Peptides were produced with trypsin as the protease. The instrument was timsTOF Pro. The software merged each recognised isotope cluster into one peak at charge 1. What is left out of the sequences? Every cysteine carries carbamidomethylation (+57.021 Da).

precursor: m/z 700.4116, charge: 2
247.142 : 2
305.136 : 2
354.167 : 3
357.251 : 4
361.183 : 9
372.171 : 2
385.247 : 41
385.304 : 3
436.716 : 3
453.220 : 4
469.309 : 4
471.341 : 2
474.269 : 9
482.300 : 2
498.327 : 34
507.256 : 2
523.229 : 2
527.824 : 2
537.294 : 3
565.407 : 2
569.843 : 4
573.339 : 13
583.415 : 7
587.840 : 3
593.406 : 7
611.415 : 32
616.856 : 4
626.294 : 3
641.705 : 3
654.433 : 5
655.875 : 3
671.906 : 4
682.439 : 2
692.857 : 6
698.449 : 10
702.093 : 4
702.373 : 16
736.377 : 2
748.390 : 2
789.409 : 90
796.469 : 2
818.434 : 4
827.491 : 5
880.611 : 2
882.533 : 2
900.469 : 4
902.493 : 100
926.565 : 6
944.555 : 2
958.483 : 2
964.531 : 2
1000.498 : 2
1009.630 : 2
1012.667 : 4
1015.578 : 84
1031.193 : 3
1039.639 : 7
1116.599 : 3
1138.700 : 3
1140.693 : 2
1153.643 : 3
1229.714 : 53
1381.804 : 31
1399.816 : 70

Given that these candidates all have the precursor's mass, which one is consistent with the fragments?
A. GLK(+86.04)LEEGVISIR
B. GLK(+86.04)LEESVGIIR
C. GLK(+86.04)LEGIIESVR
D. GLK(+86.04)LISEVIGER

D (GLK(+86.04)LISEVIGER). b and y ions matched: 6 for A, 6 for B, 6 for C and 16 for D.

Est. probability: 90%
What each peak is:
361.183	y3
474.269	y4
573.339	y5
702.373	y6
789.409	y7
902.493	y8
1015.578	y9
1229.714	y10
671.906	y11^2+
385.247	b3
498.327	b4
611.415	b5
698.449	b6
827.491	b7
926.565	b8
1039.639	b9
593.406	b5-H2O
357.251	a3
1399.816	precursor